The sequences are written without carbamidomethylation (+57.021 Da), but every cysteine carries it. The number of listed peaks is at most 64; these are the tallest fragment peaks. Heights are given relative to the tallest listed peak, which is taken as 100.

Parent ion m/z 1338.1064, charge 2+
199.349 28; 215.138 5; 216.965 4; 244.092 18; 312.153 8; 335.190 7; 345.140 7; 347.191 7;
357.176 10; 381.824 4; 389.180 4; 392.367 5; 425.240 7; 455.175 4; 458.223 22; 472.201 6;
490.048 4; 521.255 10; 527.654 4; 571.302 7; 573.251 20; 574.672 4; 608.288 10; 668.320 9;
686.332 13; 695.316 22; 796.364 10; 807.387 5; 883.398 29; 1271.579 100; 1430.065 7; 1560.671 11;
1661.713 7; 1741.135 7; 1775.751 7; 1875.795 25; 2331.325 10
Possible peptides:
- LTDQLDITNTSSDPYQSTSSADSTK, 0.99
PTMs: none
Mass error: -4.1 ppm
Share of listed intensity explained: 69%
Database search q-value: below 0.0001
Observed mass: 2674.198 Da
Stretches of unproven order: L1-T2, D3-Q4, I7-T8, S11-D13, P14-Q16, A21-D22, S23-K25
What each peak is: 1271.579 -> y12 | 883.398 -> y9 | 458.223 -> b4 | 695.316 -> y7 | 244.092 -> internal-DQ | 686.332 -> b6 | 1560.671 -> y15 | 608.288 -> y6 | 796.364 -> y8 | 521.255 -> y5 | 357.176 -> internal-DQL | 668.320 -> b6-H2O | 312.153 -> b3-H2O | 335.190 -> y3 | 1775.751 -> y17 | 1661.713 -> y16 | 345.140 -> internal-TDQ | 571.302 -> b5 | 472.201 -> internal-DQLD | 215.138 -> b2 | 389.180 -> internal-PYQ

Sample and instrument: Sample source (organism): Schistosoma mansoni. Sample conditions: material: esophageal fragment of adult worm; time: adult, 45 days after mouse infection. Digestion was done with trypsin. Instrument of acquisition: Q Exactive HF.